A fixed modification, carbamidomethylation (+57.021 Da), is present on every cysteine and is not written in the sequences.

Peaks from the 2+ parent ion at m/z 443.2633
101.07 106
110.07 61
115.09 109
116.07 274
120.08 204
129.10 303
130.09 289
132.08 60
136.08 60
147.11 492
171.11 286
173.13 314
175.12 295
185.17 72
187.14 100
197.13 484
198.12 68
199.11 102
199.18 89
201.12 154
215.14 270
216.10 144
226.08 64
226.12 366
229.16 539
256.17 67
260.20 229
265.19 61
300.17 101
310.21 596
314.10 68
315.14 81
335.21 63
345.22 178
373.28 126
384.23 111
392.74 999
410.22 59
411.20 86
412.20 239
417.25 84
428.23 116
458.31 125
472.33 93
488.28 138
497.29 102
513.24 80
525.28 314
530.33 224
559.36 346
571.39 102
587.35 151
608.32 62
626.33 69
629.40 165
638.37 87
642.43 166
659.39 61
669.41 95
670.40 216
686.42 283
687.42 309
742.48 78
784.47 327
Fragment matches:
147.11 → y1 +K
260.20 → y2 +I
373.28 → y3 +L
559.36 → y4 +W
687.42 → y5 +Q
784.47 → y6 +P
392.74 → y6(2+)
199.11 → b2 +TP
513.24 → b4 +QW
626.33 → b5 +L
129.10 → y1-H2O
130.09 → y1-NH3
670.40 → y5-NH3
384.23 → y6-NH3(2+)
608.32 → b5-H2O
171.11 → a2
412.20 → internal PQW
428.23 → internal QWL
525.28 → internal PQWL
638.37 → internal PQWLI
101.07 → Imm-Q
Putative peptide: TPQWLIK
Estimated confidence: 0.99
Modifications: none; Monoisotopic mass: 884.5120 Da; Error: +0.1 ppm; Explained intensity: 43%; Bonds covered: 6 of 6; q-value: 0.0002; Precursor neutral mass: 884.512 Da; Order not fixed by the main ion series: none

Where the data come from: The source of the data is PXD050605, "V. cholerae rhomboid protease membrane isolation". The analysed material came from Vibrio cholerae O1 biovar El Tor str. N16961. Experimental condition: strain: N16961; material: membrane fraction; fraction: gel band 10. Protease used: trypsin. Analysis was carried out on Orbitrap Fusion Lumos.